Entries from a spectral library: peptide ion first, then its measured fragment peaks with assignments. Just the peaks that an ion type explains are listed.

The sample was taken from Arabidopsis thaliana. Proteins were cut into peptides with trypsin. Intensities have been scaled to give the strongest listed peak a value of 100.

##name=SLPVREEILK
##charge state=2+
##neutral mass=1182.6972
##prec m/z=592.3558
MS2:
147.112; 28 [y1]
173.128; 62 [a2]
197.128; 2 [int. PV]
201.123; 10 [b2]
260.195; 17 [y2]
373.279; 5 [y3]
483.783; 3 [y8-NH3 2+]
492.295; 73 [y8 2+]
611.309; 21 [int. PVREE]
682.383; 3 [b6]
724.394; 23 [int. PVREEI]
783.431; 8 [a7]
811.427; 56 [b7]
886.533; 8 [y7]
896.510; 10 [a8]
924.510; 68 [b8]
966.556; 8 [y8-NH3]
983.584; 100 [y8]
1009.602; 17 [a9]
1037.593; 47 [b9]
ID confidence: 0.99

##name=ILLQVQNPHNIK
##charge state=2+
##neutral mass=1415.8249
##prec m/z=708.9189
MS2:
147.112; 17 [y1]
199.179; 72 [a2]
200.138; 10 [int. QV-CO]
227.174; 93 [b2]
228.133; 9 [int. QV]
235.118; 12 [int. PH]
242.148; 41 [int. LQ]
260.196; 8 [y2]
340.257; 16 [b3]
341.218; 14 [int. LQV]
349.159; 9 [int. NPH]
355.231; 18 [int. LLQ]
356.191; 4 [int. QVQ]
374.238; 19 [y3]
454.302; 14 [int. LLQV]
462.243; 11 [int. PHNI]
468.315; 9 [b4]
511.296; 26 [y4]
567.384; 8 [b5]
595.833; 36 [y10 2+]
608.348; 79 [y5]
652.371; 11 [y11 2+]
722.389; 34 [y6]
833.426; 35 [y7-NH3]
850.445; 50 [y7]
932.486; 13 [y8-NH3]
949.515; 100 [y8]
1060.553; 41 [y9-NH3]
1077.573; 61 [y9]
1173.630; 11 [y10-NH3]
1190.659; 66 [y10]
ID confidence: 0.99